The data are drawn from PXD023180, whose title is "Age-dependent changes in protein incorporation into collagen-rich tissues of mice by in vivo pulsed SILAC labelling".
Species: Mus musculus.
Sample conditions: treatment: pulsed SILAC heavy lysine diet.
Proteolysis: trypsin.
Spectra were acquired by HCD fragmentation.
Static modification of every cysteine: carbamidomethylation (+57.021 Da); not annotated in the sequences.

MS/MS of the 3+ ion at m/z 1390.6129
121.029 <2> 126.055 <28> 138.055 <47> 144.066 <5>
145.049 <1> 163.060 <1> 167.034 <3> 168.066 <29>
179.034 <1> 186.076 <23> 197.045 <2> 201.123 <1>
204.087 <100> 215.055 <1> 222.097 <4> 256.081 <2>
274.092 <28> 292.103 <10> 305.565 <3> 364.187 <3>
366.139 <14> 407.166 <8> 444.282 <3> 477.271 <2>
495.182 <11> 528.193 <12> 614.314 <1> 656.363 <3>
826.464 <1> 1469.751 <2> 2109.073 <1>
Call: unassigned
Precursor neutral mass: 4168.817 Da